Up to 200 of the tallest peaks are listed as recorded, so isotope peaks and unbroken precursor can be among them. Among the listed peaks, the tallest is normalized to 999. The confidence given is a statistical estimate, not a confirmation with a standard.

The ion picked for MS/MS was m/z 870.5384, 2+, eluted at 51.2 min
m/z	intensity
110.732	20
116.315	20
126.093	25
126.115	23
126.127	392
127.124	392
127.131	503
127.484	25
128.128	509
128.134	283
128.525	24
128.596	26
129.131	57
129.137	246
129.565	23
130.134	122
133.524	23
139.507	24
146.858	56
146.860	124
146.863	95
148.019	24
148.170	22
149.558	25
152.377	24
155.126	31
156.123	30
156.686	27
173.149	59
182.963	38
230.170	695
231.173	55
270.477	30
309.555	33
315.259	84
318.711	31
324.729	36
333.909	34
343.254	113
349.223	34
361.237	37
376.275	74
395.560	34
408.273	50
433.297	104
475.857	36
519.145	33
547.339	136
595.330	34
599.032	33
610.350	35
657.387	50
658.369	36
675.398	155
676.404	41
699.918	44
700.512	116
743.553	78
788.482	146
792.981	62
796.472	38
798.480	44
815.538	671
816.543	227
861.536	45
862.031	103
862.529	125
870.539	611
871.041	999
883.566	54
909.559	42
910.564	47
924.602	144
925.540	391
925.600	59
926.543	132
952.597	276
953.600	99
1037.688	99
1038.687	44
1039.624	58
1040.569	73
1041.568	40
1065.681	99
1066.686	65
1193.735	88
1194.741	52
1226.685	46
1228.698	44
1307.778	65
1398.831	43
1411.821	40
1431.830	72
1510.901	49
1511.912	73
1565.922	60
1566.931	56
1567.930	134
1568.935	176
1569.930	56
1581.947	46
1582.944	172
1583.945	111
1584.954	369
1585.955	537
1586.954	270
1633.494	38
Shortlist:
* (tmt)-IK(tmt)DHIQNGK(tmt) - likely
* (tmt)-IK(tmt)DHLQNGK(tmt) - long shot
The sequence fits with Ile and with Leu.
Neutral mass: 1739.062 Da
Explained peaks for the first candidate: 376.275 y1+, 433.297 y2+, 547.339 y3+, 675.398 y4+, 788.482 y5+, 925.540 y6+, 1040.569 y7+, 343.254 b1+, 700.512 b2+, 815.538 b3+, 952.597 b4+, 1065.681 b5+, 1193.735 b6+, 1307.778 b7+, 657.387 y4-H2O+, 658.369 y4-NH3+, 315.259 a1+, 924.602 a4+, 1037.688 a5+, 861.536 prec-H2O++, 862.031 prec-NH3++, 870.539 prec++, 610.350 internal K(tmt)DH, 230.170 whole tag, 126.115 reporter, 126.127 reporter, 127.124 reporter, 127.131 reporter, 128.128 reporter, 128.134 reporter, 129.131 reporter, 129.137 reporter, 130.134 reporter, 231.173 whole tag isotope, 676.404 y4+ isotope, 816.543 b3+ isotope, 862.529 prec-NH3++ isotope, 871.041 prec++ isotope, 925.600 a4+ isotope, 926.543 y6+ isotope, 953.600 b4+ isotope, 1038.687 a5+ isotope, 1041.568 y7+ isotope, 1066.686 b5+ isotope, 1194.741 b6+ isotope

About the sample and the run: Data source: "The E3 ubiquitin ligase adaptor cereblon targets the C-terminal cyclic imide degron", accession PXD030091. The study's record names Homo sapiens and Bos taurus. The proteins underwent trypsin digestion. Fragment spectra were generated by HCD and measured on Orbitrap Fusion Lumos.